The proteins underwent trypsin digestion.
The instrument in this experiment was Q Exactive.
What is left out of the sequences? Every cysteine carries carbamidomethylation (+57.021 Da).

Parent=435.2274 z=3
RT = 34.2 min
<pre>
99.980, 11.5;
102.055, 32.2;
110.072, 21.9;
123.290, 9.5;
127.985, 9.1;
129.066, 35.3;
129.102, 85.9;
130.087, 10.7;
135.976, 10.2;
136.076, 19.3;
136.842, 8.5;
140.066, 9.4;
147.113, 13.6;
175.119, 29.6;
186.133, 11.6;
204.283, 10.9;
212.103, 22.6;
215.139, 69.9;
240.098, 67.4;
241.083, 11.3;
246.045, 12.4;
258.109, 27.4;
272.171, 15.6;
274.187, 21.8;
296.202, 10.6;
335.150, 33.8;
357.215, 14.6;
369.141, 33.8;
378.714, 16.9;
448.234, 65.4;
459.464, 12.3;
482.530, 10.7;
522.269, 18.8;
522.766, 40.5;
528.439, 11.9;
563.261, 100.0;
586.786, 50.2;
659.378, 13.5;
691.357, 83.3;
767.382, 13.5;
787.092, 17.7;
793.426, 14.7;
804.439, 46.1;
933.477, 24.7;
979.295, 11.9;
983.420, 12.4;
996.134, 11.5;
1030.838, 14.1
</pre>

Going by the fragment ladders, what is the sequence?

The precursor has m/z 435.2274 and charge 3+, which gives a neutral mass of 1302.660 Da.

Start at 19.018 (water plus a proton) and follow the y series from the C-terminus:
y1 175.119: +156.101 = R
y2 335.150: +160.031 = C(+57.02)
y3 448.234: +113.084 = L/I
y4 563.261: +115.027 = D
y5 691.357: +128.096 = K
y6 804.439: +113.082 = L/I
y7 933.477: +129.038 = E
Gap from the last y ion to MH+: 370.19 = an open gap

Reading, N- to C-terminus: <370.19>ELKDLCR (unresolved stretches are given as masses). Any L could be I.

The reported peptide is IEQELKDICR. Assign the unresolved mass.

370.19 = IEQ (calculated 370.185)
The whole peptide comes to 1302.660 Da, against 1302.660 measured.

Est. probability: 0.99
Identified fragments: E immonium at 102.055; y(1)+ at 175.119; a(2)+ at 215.139; internal EQ-H2O at 240.098; internal EQ at 258.109; y(2)+ at 335.150; internal LKD at 357.215; y(3)+ at 448.234; y(8)-H2O++ at 522.269; y(8)-NH3++ at 522.766; y(4)+ at 563.261; y(9)-H2O++ at 586.786; y(5)+ at 691.357; y(6)+ at 804.439; y(7)+ at 933.477